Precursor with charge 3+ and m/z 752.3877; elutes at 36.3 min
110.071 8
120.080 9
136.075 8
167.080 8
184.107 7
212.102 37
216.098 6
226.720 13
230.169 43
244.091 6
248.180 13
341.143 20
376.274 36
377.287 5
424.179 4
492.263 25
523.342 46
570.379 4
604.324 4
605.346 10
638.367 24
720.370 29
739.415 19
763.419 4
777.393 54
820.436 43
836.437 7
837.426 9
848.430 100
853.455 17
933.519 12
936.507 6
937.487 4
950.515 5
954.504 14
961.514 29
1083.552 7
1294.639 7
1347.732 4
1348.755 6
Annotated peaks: 120.080 [imm. F], 184.107 [int(PN-CO)], 212.102 [int(PN)], 216.098 [int(TN)], 230.169 [cleaved tag], 244.091 [int(NE)], 341.143 [int(PNE)], 376.274 [y1], 492.263 [b2], 523.342 [y2], 605.346 [b3], 638.367 [y3], 720.370 [b4], 739.415 [y4], 777.393 [b5], 820.436 [a6], 836.437 [y5-NH3], 848.430 [b6], 853.455 [y5], 933.519 [a7], 954.504 [y6], 961.514 [b7], 1083.552 [y7], 1294.639 [y9]
Call: (+229.16)-FDIDGAIPNETNTDFK(+229.16)
Confidence in the match: 0.99
Molecular formula: C95[13C]8H157N21[15N]2O33
Precursor mass error: -4.9 ppm
Share of listed intensity explained: 85%
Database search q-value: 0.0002
Neutral mass: 2254.141 Da

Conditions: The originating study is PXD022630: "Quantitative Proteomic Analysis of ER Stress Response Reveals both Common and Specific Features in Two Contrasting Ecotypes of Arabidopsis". The specimen is from Arabidopsis thaliana. Sample details: material: whole seedlings. Protease for the digest: trypsin. For these measurements the instrument was Q Exactive and fragmentation was done by HCD.